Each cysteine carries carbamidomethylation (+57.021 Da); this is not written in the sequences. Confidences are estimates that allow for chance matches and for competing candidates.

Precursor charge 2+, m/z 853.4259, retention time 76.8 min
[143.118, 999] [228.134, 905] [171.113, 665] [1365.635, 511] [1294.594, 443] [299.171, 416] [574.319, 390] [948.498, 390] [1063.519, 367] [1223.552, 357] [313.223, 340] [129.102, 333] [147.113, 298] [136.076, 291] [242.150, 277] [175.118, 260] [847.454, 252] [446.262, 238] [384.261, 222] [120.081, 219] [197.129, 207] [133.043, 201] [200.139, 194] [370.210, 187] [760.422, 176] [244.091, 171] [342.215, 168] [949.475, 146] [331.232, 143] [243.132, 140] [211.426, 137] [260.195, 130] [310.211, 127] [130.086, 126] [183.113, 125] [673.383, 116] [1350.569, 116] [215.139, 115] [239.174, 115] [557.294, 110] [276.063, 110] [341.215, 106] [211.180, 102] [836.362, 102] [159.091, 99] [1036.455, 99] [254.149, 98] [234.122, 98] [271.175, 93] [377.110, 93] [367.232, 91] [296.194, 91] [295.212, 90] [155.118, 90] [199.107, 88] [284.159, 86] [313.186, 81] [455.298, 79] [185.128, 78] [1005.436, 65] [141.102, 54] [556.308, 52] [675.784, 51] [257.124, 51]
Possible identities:
  GIGIAACDTSSVQDALK	99%
Modifications: only the fixed ones
Formula: C70H120N20O27S
Calculated monoisotopic mass: 1704.8352 Da
Error: +1.2 ppm
Intensity explained: 66%
Bonds covered: 15 of 16
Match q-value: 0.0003
Peaks accounted for:
m/z 143.12: a2
m/z 228.13: b3
m/z 171.11: b2
m/z 1365.64: y13
m/z 1294.59: y12
m/z 574.32: y5
m/z 948.50: y9
m/z 1063.52: y10
m/z 1223.55: y11
m/z 313.22: y3-H2O
m/z 129.10: y1-H2O
m/z 147.11: y1
m/z 242.15: int. GIA
m/z 847.45: y8
m/z 446.26: y4
m/z 133.04: imm. C(cam)
m/z 200.14: a3
m/z 760.42: y7
m/z 244.09: int. QD
m/z 331.23: y3
m/z 260.20: y2
m/z 130.09: y1-NH3
m/z 673.38: y6
m/z 557.29: y5-NH3
m/z 276.06: int. CD
m/z 341.22: b4
m/z 377.11: int. CDT
m/z 313.19: int. GIAA
m/z 185.13: int. IA
m/z 556.31: y5-H2O

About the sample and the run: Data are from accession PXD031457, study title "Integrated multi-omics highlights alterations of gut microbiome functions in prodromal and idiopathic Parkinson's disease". The sample: organism: human gut metagenome; material: feces. The digestion used trypsin. For these measurements the instrument was Q Exactive HF.